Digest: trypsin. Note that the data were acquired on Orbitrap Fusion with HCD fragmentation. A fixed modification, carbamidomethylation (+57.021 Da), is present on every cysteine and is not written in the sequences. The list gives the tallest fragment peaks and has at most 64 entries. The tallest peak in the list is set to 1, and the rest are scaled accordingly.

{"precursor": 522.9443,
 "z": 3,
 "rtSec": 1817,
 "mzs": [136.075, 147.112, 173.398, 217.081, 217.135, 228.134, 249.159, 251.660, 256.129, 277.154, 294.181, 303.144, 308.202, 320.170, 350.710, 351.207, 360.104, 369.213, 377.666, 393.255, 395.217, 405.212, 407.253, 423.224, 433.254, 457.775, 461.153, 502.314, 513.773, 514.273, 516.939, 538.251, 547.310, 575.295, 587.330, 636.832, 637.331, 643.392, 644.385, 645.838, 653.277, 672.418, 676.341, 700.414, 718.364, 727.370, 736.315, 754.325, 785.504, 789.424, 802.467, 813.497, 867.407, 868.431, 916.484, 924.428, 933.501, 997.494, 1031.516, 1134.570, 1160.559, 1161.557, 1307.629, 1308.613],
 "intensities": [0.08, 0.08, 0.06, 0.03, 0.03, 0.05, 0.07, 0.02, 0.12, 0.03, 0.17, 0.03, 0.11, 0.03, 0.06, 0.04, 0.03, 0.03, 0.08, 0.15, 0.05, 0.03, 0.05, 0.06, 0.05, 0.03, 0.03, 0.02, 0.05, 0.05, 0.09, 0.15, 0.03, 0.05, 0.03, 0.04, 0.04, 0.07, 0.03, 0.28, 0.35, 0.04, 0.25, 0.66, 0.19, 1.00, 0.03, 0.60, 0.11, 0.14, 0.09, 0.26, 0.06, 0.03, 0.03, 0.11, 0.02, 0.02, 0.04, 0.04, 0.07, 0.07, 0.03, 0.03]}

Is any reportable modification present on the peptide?
No modification to report.

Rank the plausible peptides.
IYRPLGLTDDEFK
Posterior probability: 99%

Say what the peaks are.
{"Y immonium": 136.075, "y1": 147.112, "TD internal": 217.081, "a2": 249.159, "b2": 277.154, "y2": 294.181, "YR internal": 320.170, "b6++": 350.710, "DDE internal": 360.104, "y6++": 377.666, "y3-H2O": 405.212, "b7++": 407.253, "y3": 423.224, "b3": 433.254, "b8++": 457.775, "TDDE internal": 461.153, "precursor-H2O+++": 516.939, "y4": 538.251, "y11-H2O++": 636.832, "b11++": 637.331, "b5": 643.392, "y11++": 645.838, "y5": 653.277, "a6": 672.418, "b6": 700.414, "y12-H2O++": 718.364, "y12++": 727.370, "y6-H2O": 736.315, "y6": 754.325, "a7": 785.504, "b7": 813.497, "y7": 867.407, "y8": 924.428, "y10": 1134.570}

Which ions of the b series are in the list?
b2, b3, b5, b6, b7, b8 and b11.

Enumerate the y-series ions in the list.
y1, y2, y3, y4, y5, y6, y7, y8, y10, y11 and y12.